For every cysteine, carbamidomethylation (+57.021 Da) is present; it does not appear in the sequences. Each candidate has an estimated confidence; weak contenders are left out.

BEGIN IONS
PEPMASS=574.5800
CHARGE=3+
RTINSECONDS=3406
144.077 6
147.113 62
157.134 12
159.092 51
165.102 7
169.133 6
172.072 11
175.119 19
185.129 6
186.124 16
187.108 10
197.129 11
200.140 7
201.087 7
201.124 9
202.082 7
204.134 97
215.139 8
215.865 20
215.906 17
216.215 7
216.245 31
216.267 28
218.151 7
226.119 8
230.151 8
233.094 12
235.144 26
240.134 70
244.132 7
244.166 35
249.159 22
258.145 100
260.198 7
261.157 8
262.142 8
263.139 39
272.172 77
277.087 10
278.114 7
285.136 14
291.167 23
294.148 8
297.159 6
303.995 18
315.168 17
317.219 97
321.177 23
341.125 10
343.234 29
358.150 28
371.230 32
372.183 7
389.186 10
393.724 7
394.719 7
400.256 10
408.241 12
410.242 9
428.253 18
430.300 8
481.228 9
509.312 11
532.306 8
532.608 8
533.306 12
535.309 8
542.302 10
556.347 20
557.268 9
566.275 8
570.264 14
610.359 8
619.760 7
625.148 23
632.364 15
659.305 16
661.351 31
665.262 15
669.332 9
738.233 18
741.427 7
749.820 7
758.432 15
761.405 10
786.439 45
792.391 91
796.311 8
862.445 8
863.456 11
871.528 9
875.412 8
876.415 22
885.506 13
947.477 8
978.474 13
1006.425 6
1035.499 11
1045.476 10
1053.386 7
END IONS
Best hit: KMEM[Oxidation]EMEQVFEM[Oxidation]K [medium]
Measured neutral mass: 1720.718 Da
Marked peaks: 147.113 -> y1, 230.151 -> y2-64, 294.148 -> y2, 389.186 -> b3, 570.264 -> y4, 665.262 -> b5, 669.332 -> y5, 796.311 -> b6, 1053.386 -> b8
Probable second peptide in the scan: NGWMEQISGK (2+, m/z 575.27): 172.072 -> b2, 204.134 -> y2, 291.167 -> y3, 358.150 -> b3, 532.306 -> y5, 661.351 -> y6, 792.391 -> y7, 978.474 -> y8, 1035.499 -> y9

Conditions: The specimen is from Bos taurus. Conditions of this sample: material: testes parenchyma. The peptides result from digestion with trypsin. Instrument: Q Exactive; fragmentation: HCD.